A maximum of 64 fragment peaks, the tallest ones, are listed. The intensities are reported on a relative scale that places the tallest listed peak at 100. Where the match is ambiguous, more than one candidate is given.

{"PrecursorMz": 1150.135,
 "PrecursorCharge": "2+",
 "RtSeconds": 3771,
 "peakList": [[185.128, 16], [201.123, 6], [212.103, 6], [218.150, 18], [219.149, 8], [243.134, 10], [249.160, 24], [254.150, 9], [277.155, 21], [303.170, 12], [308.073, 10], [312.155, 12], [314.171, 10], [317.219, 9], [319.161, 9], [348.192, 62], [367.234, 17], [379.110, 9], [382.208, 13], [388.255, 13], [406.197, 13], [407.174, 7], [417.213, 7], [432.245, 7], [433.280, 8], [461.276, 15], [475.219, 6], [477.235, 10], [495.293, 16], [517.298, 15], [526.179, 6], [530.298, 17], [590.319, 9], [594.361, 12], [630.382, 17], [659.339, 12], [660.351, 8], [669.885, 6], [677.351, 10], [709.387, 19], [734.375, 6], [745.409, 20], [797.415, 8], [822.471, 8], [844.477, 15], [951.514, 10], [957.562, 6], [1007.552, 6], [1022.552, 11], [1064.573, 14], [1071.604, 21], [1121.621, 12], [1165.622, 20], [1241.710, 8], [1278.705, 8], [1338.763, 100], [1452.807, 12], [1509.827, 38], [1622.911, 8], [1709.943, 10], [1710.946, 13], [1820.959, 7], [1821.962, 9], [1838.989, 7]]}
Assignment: ALYIESLGNPGINIVDIEAVAK, 99%
Mods: none
Molecular formula: C104H171N25O33
Share of listed intensity explained: 69%
Bonds covered: 18 of 21
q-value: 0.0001
From protein: O-acetylhomoserine/O-acetylserine sulfhydrylase (Cthe_1842, A3DGI4)
Taxon: Acetivibrio thermocellus
Neutral mass: 2298.255 Da
Residues the ladder does not order: A1-L2, G11-I12, A21-K22
Fragment assignments: y13 = 1338.763, b3 = 348.192, y15 = 1509.827, int(LY-CO) = 249.160, int(LY) = 277.155, y10 = 1071.604, y7 = 745.409, y2 = 218.150, y6 = 630.382, b2 = 185.128, int(PGINI) = 495.293, y5 = 517.298, b4 = 461.276, y8 = 844.477, int(YIE) = 406.197, y4 = 388.255, y17 iso1 = 1710.946, int(LGNP) = 382.208, y14 = 1452.807, b6-H2O = 659.339, int(PGINIV) = 594.361, int(IEA) = 314.171, b6 = 677.351, int(IE) = 243.134, y17 = 1709.943, y3 = 317.219, b5 = 590.319, y18-NH3 = 1821.962, y12 = 1241.710, a4 = 433.280, y16 = 1622.911, y18-H2O = 1820.959, y18 = 1838.989, y13^2+ = 669.885, int(NP) = 212.103, y2-NH3 = 201.123, y9 = 957.562

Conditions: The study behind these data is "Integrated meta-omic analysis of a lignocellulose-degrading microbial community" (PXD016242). The sample: organism: SEM1b microbial consortium (Ruminiclostridium thermocellum, Coprothermobacter proteolyticus, Methanothermobacter thermautotrophicus and others); material: cells from culture; medium: spruce cellulose medium; time: 23 h. Proteins were proteolysed with trypsin. Acquisition details: instrument Q Exactive, fragmentation HCD.